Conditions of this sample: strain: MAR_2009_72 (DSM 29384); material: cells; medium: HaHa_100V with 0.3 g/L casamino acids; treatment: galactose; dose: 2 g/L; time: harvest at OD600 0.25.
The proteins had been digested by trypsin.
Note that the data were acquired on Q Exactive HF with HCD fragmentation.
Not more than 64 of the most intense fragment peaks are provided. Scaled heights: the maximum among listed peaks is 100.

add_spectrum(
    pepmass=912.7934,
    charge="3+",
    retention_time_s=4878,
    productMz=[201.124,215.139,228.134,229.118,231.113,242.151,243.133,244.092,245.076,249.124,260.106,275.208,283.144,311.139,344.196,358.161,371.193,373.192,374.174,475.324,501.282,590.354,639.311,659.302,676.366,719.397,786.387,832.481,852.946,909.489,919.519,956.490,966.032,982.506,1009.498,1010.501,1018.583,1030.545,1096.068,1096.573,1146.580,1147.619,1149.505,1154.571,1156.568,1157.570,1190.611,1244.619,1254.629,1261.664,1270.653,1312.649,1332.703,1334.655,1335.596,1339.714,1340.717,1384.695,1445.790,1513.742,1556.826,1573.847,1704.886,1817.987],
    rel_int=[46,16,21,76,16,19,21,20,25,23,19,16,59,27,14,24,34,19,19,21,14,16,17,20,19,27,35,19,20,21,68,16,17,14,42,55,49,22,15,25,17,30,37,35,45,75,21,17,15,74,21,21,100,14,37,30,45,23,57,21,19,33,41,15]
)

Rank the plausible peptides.
IDESTMELLMQLANEVSLEDSIKK, probability 99%

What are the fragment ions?
y2 at 275.208 | y4 at 475.324 | y5 at 590.354 | y6 at 719.397 | y7 at 832.481 | y8 at 919.519 | y9 at 1018.583 | y10 at 1147.619 | y11 at 1261.664 | y12 at 1332.703 | y13 at 1445.790 | y14 at 1573.847 | y15 at 1704.886 | y15++ at 852.946 | y16 at 1817.987 | y16++ at 909.489 | y17++ at 966.032 | y18++ at 1030.545 | y19++ at 1096.068 | y20++ at 1146.580 | y22++ at 1254.629 | b2 at 229.118 | b3 at 358.161 | y9-NH3++ at 501.282 | y14-NH3 at 1556.826 | a2 at 201.124 | int EL-CO at 215.139 | int QL at 242.151 | int EL at 243.133 | int NE at 244.092 | int DE at 245.076 | int MQ at 260.106 | int LMQ at 373.192 | int MEL at 374.174 | y19++ isotope at 1096.573

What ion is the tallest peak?
m/z 1332.703 is y12: the last 12 residues (ANEVSLEDSIKK), charge 1+.